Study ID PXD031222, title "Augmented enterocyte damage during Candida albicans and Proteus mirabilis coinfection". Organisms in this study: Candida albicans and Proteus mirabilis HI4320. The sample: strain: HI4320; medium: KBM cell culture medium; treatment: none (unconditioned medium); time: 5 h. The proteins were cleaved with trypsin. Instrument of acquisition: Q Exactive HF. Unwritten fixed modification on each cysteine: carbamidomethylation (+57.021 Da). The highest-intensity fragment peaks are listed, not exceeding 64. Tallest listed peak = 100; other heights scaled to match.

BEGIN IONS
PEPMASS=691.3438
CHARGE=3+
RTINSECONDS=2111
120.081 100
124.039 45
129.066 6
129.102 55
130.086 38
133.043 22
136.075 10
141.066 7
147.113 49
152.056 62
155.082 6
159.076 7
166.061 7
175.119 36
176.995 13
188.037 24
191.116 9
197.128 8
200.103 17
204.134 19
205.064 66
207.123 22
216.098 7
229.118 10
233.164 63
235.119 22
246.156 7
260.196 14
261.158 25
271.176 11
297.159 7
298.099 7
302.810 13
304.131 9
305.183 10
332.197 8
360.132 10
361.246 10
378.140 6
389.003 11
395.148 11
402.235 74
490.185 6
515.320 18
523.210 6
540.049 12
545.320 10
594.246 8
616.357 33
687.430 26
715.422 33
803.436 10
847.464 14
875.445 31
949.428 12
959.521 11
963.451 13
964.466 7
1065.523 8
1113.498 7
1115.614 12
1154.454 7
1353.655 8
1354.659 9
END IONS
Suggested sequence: RFIAGAVCPHCQAQDTLK (99%)
Monoisotopic mass: 2071.0091 Da | Precursor error: +0.2 ppm | Matched intensity: 41% | Bonds covered: 9 of 17 | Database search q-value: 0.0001 | Precursor neutral mass: 2071.010 Da | Residues whose order the peaks leave open: R1-G5, P9-H10, Q12-D15
Assigned peaks: 147.113 y(1) +K | 260.196 y(2) +L | 361.246 y(3) +T | 803.436 y(7) | 963.451 y(8) +C | 545.320 b(5) | 616.357 b(6) +A | 715.422 b(7) +V | 875.445 b(8) +C | 129.102 y(1)-H2O | 130.086 y(1)-NH3 | 687.430 a(7) | 847.464 a(8) | 200.103 int AGA | 332.197 int FIA | 360.132 int CQA | 395.148 int CPH | 523.210 int PHCQ | 594.246 int PHCQA | 120.081 imm. F | 133.043 imm. C(cam)